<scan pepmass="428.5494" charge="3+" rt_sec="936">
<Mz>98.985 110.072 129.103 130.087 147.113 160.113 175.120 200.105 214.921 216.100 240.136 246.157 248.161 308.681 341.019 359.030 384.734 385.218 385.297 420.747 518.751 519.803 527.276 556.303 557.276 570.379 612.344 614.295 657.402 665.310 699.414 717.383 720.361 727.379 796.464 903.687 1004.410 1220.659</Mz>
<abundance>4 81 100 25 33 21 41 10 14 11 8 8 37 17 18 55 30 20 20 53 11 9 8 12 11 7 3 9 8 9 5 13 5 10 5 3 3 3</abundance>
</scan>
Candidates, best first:
#1 NEKGQLGHGDTK (0.90)
PTMs: none
Elemental formula: C52H86N18O20
Monoisotopic mass: 1282.6266 Da
Share of listed intensity explained: 44%
Protein: Protein RCC2 (Rcc2, Q8BK67)
Protein's organism: Mus musculus
Residues the ladder does not order: N1-Q5, H8-D10
Annotated peaks: y1-H2O at 129.103, imm(H) at 110.072, y2 at 248.161, y1 at 147.113, y1-NH3 at 130.087, a2 at 216.100, b10++ at 518.751, b5 at 557.276, b7 at 727.379, y6 at 614.295

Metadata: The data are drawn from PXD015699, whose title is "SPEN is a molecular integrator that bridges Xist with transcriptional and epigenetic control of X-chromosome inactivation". The biological source of the sample is Mus musculus. Experimental condition: material: nuclear extract; extract: GFP-trap immunoprecipitate. For digestion, trypsin was used. Tandem mass spectra were obtained on Q Exactive HF-X by means of HCD fragmentation.